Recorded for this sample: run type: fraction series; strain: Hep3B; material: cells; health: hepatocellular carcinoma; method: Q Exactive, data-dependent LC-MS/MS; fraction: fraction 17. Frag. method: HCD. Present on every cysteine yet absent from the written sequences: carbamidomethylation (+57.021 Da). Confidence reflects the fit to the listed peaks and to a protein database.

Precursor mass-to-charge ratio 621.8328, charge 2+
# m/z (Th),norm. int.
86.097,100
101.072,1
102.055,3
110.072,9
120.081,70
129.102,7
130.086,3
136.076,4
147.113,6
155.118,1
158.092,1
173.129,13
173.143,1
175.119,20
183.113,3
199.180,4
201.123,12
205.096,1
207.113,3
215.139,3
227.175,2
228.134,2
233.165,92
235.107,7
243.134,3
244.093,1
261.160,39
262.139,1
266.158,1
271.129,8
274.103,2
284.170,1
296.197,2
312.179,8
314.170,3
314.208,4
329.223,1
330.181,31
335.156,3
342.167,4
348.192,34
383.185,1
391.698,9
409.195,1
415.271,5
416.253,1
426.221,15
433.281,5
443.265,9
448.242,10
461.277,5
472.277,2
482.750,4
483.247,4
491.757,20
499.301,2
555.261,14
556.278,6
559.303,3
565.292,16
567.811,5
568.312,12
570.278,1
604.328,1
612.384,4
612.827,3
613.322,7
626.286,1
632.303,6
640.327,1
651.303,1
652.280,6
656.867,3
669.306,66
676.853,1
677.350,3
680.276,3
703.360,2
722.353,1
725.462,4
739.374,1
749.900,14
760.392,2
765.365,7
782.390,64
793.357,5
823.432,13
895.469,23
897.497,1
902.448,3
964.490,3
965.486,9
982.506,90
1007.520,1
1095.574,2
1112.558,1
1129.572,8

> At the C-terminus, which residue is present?
Arginine, R.

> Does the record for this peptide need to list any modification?
No, there is none to report.

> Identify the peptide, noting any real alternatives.
LFSLLNENHR
Chance of being right: 0.99

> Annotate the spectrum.
86.097 is imm. L/I; 233.165 is a2; 982.506 is y8; 120.081 is imm. F; 669.306 is y5; 782.390 is y6; 261.160 is b2; 348.192 is b3; 330.181 is b3-H2O; 895.469 is y7; 491.757 is y8++; 175.119 is y1; 565.292 is y9++; 426.221 is y3; 555.261 is y4; 173.129 is int SL-CO; 201.123 is int SL; 448.242 is y7++; 391.698 is y6++; 443.265 is b4-H2O; 965.486 is y8-NH3; 110.072 is imm. H; 1129.572 is y9; 312.179 is y2; 765.365 is y6-NH3; 613.322 is prec-NH3++; 235.107 is int FS; 652.280 is y5-NH3; 433.281 is a4; 461.277 is b4; 314.208 is int SLL; 483.247 is y8-NH3++; 482.750 is y8-H2O++; 199.180 is int LL-CO; 612.827 is prec-H2O++; 102.055 is imm. E; 964.490 is y8-H2O; 207.113 is int FS-CO; 335.156 is y5++; 183.113 is int SL-H2O; 227.175 is int LL; 296.197 is int SLL-H2O; 228.134 is int LN; 409.195 is y3-NH3; 244.093 is int NE; 158.092 is y1-NH3; 383.185 is y6-NH3++

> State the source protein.
26S proteasome non-ATPase regulatory subunit 5 (PSMD5, Q16401), residues 49 to 58.

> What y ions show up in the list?
y1, y2, y3, y4, y5, y6, y7, y8 and y9.

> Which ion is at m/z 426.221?
It is y3 at m/z 426.221: the last 3 residues (NHR), charge 1+.

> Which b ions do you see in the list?
b2, b3 and b4.